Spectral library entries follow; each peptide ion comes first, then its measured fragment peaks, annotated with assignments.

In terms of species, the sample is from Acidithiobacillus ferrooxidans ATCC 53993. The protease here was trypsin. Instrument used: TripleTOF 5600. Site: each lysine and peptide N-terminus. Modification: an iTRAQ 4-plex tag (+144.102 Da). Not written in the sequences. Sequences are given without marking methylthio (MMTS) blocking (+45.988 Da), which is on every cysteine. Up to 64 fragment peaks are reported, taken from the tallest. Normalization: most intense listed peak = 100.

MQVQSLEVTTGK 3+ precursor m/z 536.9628
1) 101.077: 5
2) 102.056: 4 [E immonium]
3) 110.074: 12
4) 130.085: 4
5) 136.077: 9
6) 145.112: 21
7) 163.118: 7
8) 173.131: 9
9) 175.116: 7
10) 183.121: 7
11) 198.091: 4
12) 201.127: 9
13) 228.184: 7
14) 248.155: 10 [a1]
15) 249.121: 5
16) 276.149: 22 [b1]
17) 291.216: 39 [y1]
18) 294.149: 4
19) 312.160: 8
20) 330.182: 9
21) 348.236: 100 [y2]
22) 376.215: 10 [a2]
23) 403.225: 5
24) 404.210: 82 [b2]
25) 431.276: 7 [y3-H2O]
26) 449.284: 73 [y3]
27) 457.298: 5
28) 459.253: 4
29) 472.296: 5
30) 475.284: 18 [a3]
31) 485.270: 4 [b3-H2O]
32) 488.291: 5
33) 501.299: 5
34) 502.289: 5
35) 503.275: 83 [b3]
36) 506.299: 8
37) 514.305: 6
38) 514.311: 12
39) 517.304: 5
40) 520.297: 17
41) 532.323: 5 [y4-H2O]
42) 550.328: 70 [y4]
43) 601.336: 7
44) 603.336: 11 [y10++]
45) 614.368: 5
46) 629.378: 4
47) 631.332: 61 [b4]
48) 631.343: 4
49) 649.392: 22 [y5]
50) 656.376: 5
51) 683.323: 5
52) 690.369: 9 [a5]
53) 700.354: 82 [b5-H2O]
54) 717.381: 5
55) 718.370: 50 [b5]
56) 760.436: 9 [y6-H2O]
57) 778.435: 18 [y6]
58) 813.405: 5
59) 813.436: 22 [b6-H2O]
60) 831.462: 13 [b6]
61) 942.526: 7
62) 960.483: 27 [b7]
63) 1097.616: 6
64) 1280.738: 4
Confidence: 99%

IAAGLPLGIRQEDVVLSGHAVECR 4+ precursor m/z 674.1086
1) 110.070: 100 [H immonium]
2) 120.078: 40
3) 136.076: 43
4) 145.105: 47
5) 175.118: 38 [y1]
6) 246.155: 26
7) 291.211: 66
8) 301.184: 24
9) 324.116: 61 [y2]
10) 329.228: 26 [b2]
11) 348.210: 33
12) 353.153: 43 [int. SGHA]
13) 375.187: 24
14) 400.263: 38 [b3]
15) 421.235: 25
16) 446.257: 25
17) 449.283: 24
18) 453.178: 34
19) 457.286: 97 [b4]
20) 476.277: 25
21) 486.283: 26
22) 496.223: 30
23) 520.299: 30
24) 542.377: 29 [a5]
25) 552.221: 48 [y4]
26) 556.310: 34
27) 557.317: 36
28) 570.369: 39 [b5]
29) 576.271: 24
30) 582.302: 28
31) 588.256: 28
32) 605.317: 25
33) 616.332: 28
34) 623.257: 79 [y5]
35) 630.303: 25
36) 680.352: 30
37) 686.387: 35
38) 688.401: 30
39) 699.349: 42
40) 718.367: 24
41) 720.344: 27
42) 747.418: 28
43) 760.315: 34 [y6]
44) 774.367: 51
45) 789.449: 44 [b14++]
46) 817.367: 66
47) 821.446: 28
48) 835.429: 25
49) 904.372: 90 [y8]
50) 909.477: 85
51) 943.513: 25
52) 945.550: 27
53) 991.468: 24
54) 1007.529: 25
55) 1009.531: 26
56) 1017.457: 62 [y9]
57) 1035.518: 30
58) 1074.505: 26
59) 1079.585: 63
60) 1150.636: 31
61) 1221.666: 72
62) 1334.738: 44
63) 1478.832: 93 [b13]
64) 1676.960: 24 [b15]
Confidence: 99%

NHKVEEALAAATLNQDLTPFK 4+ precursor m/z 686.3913
1) 110.071: 12 [H immonium]
2) 120.079: 7 [F immonium]
3) 136.074: 9
4) 145.113: 12
5) 175.116: 7
6) 228.167: 7
7) 244.132: 10
8) 245.141: 7
9) 258.148: 6
10) 259.146: 8
11) 291.213: 48 [y1]
12) 301.164: 7
13) 341.159: 8
14) 410.240: 6
15) 422.183: 7
16) 430.248: 6
17) 438.283: 43 [y2]
18) 461.233: 7
19) 470.343: 6
20) 474.272: 7
21) 482.276: 8
22) 485.297: 7
23) 486.253: 11
24) 492.239: 8
25) 500.293: 7
26) 535.333: 60 [y3]
27) 585.339: 8
28) 588.287: 8
29) 591.318: 17
30) 595.325: 8
31) 614.360: 12
32) 623.331: 9
33) 636.385: 15 [y4]
34) 642.332: 7
35) 668.401: 12 [b3]
36) 701.395: 6
37) 715.302: 7
38) 716.419: 6
39) 718.367: 6
40) 749.424: 7
41) 752.311: 6
42) 767.453: 11
43) 787.406: 7
44) 818.414: 6
45) 828.413: 7
46) 837.457: 10
47) 840.432: 6
48) 864.532: 14
49) 868.460: 6
50) 882.470: 7
51) 895.519: 17
52) 896.477: 7
53) 952.495: 6
54) 997.551: 7 [b16++]
55) 997.558: 11 [a6]
56) 1025.555: 28
57) 1025.560: 19 [b6]
58) 1096.597: 100 [b7]
59) 1128.599: 6
60) 1209.671: 48 [b8]
61) 1209.715: 6
62) 1280.714: 34 [b9]
63) 1351.740: 25 [b10]
64) 1504.747: 13
Confidence: 99%